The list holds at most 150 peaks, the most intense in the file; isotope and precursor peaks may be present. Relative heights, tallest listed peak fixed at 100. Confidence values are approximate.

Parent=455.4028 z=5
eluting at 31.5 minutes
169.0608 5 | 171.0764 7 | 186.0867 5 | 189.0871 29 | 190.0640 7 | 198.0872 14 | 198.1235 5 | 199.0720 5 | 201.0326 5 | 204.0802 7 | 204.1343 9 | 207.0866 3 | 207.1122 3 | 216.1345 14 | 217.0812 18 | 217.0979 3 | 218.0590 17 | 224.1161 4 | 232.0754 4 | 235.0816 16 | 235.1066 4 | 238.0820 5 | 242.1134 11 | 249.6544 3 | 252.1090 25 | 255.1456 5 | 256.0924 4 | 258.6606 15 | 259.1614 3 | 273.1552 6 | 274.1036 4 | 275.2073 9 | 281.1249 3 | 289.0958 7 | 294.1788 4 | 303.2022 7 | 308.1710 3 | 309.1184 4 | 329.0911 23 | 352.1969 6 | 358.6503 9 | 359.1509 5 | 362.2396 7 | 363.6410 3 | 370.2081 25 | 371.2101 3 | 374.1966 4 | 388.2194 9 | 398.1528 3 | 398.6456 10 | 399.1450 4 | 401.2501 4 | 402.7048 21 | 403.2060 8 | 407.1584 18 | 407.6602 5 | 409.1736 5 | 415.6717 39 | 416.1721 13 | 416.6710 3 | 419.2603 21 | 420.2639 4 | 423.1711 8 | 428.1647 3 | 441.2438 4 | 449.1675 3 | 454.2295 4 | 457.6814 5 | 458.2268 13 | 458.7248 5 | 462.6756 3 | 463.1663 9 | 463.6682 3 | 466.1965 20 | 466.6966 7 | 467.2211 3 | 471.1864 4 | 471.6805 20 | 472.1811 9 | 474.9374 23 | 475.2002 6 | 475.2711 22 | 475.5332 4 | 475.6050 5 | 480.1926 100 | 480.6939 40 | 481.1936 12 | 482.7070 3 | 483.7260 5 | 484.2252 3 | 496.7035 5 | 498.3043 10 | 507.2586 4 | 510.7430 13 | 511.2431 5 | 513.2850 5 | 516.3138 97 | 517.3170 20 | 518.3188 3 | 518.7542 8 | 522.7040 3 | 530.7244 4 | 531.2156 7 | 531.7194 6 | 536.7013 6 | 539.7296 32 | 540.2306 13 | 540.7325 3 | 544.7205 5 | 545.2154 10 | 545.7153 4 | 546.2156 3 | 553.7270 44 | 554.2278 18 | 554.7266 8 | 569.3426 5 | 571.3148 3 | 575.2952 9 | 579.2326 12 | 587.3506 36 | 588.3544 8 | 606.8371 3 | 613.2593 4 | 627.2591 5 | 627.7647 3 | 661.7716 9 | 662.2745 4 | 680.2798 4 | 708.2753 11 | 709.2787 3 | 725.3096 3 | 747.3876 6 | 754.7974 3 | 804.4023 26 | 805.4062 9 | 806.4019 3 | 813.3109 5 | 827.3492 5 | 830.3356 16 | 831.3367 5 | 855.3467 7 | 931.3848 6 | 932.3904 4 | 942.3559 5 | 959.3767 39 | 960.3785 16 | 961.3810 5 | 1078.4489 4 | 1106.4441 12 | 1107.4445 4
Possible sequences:
* NHC[Carbamidomethyl]RFDEFFSEGC[Carbamidomethyl]APGSKK	near certain
Formula: C97H141N29O31S2; Theoretical neutral mass: 2271.9790 Da; Mass error: -0.6 ppm; Bond coverage: 13 of 18; Protein match: Serotransferrin (TF, P02787); Location: 491-509
Identified fragments: 189.0871 internal SE-CO, 190.0640 internal GC[Carbamidomethyl]-CO, 198.1235 internal SK-H2O, 199.0720 internal SE-H2O, 204.0802 internal C[Carbamidomethyl]A-CO, 207.1122 internal FS-CO, 216.1345 internal SK, 217.0812 internal SE, 217.0979 internal FS-H2O, 218.0590 internal GC[Carbamidomethyl], 224.1161 a(2), 232.0754 internal C[Carbamidomethyl]A, 235.0816 b(2)-NH3, 235.1066 internal FS, 242.1134 internal PGS, 249.6544 y(5)-H2O^2, 252.1090 b(2), 255.1456 internal GSK-H2O, 256.0924 internal SEG-H2O, 258.6606 y(5)^2, 259.1614 y(5)^2 13C, 273.1552 internal GSK, 274.1036 internal SEG, 275.2073 y(2), 289.0958 internal GC[Carbamidomethyl]A, 294.1788 y(6)^2, 362.2396 y(3), 370.2081 internal PGSK, 371.2101 internal PGSK 13C, 374.1966 y(7)^2, 401.2501 y(4)-H2O, 402.7048 y(8)^2, 403.2060 y(8)^2 13C, 407.1584 b(6)-NH3^2, 407.6602 b(6)-NH3^2 13C, 415.6717 b(6)^2, 416.1721 b(6)^2 13C, 416.6710 b(6)^2 13C2, 419.2603 y(4), 420.2639 y(4) 13C, 467.2211 y(9)^2, 471.1864 b(7)-H2O^2, 471.6805 b(7)-NH3^2, 472.1811 b(7)-NH3^2 13C, 480.1926 b(7)^2, 480.6939 b(7)^2 13C, 481.1936 b(7)^2 13C2, 498.3043 y(5)-H2O, 510.7430 y(10)^2, 511.2431 y(10)^2 13C, 516.3138 y(5), 517.3170 y(5) 13C, 518.3188 y(5) 13C2, 544.7205 b(8)-H2O^2, 545.2154 b(8)-NH3^2, 545.7153 b(8)-NH3^2 13C, 546.2156 b(8)-NH3^2 13C2, 553.7270 b(8)^2, 554.2278 b(8)^2 13C, 554.7266 b(8)^2 13C2, 569.3426 y(6)-H2O, 579.2326 internal C[Carbamidomethyl]RFD, 587.3506 y(6), 588.3544 y(6) 13C, 627.2591 b(9)^2, 627.7647 b(9)^2 13C, 661.7716 b(10)-H2O^2, 662.2745 b(10)-H2O^2 13C, 747.3876 y(7), 754.7974 b(12)-H2O^2, 804.4023 y(8), 805.4062 y(8) 13C, 813.3109 b(6)-NH3, 830.3356 b(6), 831.3367 b(6) 13C, 931.3848 a(7), 932.3904 a(7) 13C, 942.3559 b(7)-NH3, 959.3767 b(7), 960.3785 b(7) 13C, 961.3810 b(7) 13C2, 1078.4489 a(8), 1106.4441 b(8), 1107.4445 b(8) 13C

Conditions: The sample originates from Homo sapiens. Recorded for this sample: strain: primary adipose-derived stem cells; medium: StemPro E8 serum- and albumin-free medium; time: 24 h preconditioning; method: nanoUPLC C18 reversed phase, Q Exactive Plus, positive mode, label-free. Ions fragmented via HCD.